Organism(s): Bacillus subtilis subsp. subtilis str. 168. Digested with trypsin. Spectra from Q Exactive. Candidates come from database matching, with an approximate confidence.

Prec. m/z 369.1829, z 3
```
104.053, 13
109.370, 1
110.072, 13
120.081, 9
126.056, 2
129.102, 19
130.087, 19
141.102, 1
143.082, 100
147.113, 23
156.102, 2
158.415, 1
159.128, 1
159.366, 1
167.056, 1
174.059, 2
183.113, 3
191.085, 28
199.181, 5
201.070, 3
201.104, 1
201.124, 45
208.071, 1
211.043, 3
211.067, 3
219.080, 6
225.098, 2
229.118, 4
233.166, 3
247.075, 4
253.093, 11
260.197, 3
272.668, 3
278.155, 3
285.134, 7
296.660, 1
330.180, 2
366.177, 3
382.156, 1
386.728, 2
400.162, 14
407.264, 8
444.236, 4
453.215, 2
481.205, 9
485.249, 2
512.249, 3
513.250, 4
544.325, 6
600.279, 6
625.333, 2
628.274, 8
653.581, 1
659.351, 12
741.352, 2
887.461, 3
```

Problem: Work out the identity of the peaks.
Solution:
147.113	y1 +K
260.197	y2 +I
407.264	y3 +F
544.325	y4 +H
272.668	y4(2+)
659.351	y5 +D
330.180	y5(2+)
386.728	y6(2+) +L
887.461	y7 +D
444.236	y7(2+)
219.080	b2 +SM
129.102	y1-18
130.087	y1-17
201.070	b2-18
191.085	a2
366.177	internal-LDH
400.162	internal-DHF
481.205	internal-DLDH
513.250	internal-LDHF
104.053	imm M
110.072	imm H
120.081	imm F

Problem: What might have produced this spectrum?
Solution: SMDLDHFIK
Probability: 0.99

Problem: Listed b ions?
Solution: b2.

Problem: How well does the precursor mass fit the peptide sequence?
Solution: Calculated m/z 369.1831 implies an error of -0.5 ppm.

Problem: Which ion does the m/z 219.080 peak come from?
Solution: The peak at m/z 219.080 belongs to b2, i.e. the first 2 residues (SM), charge 1+.